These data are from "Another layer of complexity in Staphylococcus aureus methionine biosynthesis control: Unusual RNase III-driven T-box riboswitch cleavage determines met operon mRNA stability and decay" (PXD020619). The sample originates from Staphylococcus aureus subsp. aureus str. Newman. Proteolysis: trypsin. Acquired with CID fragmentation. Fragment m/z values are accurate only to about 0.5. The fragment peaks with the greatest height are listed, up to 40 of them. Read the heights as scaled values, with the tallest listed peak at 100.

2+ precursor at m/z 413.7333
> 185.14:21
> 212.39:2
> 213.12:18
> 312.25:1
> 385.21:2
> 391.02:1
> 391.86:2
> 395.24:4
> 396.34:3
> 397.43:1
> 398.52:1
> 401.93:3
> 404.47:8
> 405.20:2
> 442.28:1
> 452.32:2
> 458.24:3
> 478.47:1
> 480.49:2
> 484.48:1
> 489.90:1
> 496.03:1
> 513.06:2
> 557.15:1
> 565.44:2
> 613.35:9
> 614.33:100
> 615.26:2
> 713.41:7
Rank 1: IVGDVMGK[Label:13C(6)15N(2)], probability 99%
Modifications: a heavy SILAC label on K8
Monoisotopic mass: 825.4510 Da
Precursor error: +1.3 ppm
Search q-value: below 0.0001
Measured neutral mass: 825.452 Da
Fragment matches: 185.14 -> a2; 213.12 -> b2; 404.47 -> p-18^2; 614.33 -> y6; 713.41 -> y7